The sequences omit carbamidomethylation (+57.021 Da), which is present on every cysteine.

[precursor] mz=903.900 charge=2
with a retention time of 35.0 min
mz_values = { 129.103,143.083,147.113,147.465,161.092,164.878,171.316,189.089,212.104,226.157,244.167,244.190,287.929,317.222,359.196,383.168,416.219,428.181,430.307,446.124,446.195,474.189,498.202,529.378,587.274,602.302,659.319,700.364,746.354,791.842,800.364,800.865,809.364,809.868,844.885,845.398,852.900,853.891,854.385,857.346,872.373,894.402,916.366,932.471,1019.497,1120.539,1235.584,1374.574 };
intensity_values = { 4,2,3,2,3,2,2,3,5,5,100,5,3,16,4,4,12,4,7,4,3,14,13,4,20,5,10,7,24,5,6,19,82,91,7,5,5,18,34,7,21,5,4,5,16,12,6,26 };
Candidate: TSPN(+0.98)GNDTSSVSGWGDPK
Conf.: 50%
Could also be: TSPNGNDTSSVSGWGDPK as its M+1 isotope (45%); TSPNGN(+0.98)DTSSVSGWGDPK (5%)
Protein match: Trinucleotide repeat-containing gene 6A protein (TNRC6A, Q8NDV7)
Protein's organism: Homo sapiens
What each peak is, assuming the first:
m/z 129.103: y_1-H2O
m/z 147.113: y_1
m/z 161.092: a_2
m/z 189.089: b_2
m/z 226.157: y_2-H2O
m/z 244.167: y_2
m/z 359.196: y_3
m/z 416.219: y_4
m/z 602.302: y_5
m/z 659.319: y_6
m/z 746.354: y_7
m/z 800.865: y_16-H2O(2+)
m/z 809.868: y_16(2+)
m/z 857.346: b_9-H2O
m/z 932.471: y_9
m/z 1019.497: y_10
m/z 1120.539: y_11
m/z 1235.584: y_12
m/z 1374.574: b_14-NH3

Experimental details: Sample origin: Homo sapiens. Proteins were proteolysed with trypsin. Fragmentation technique: HCD.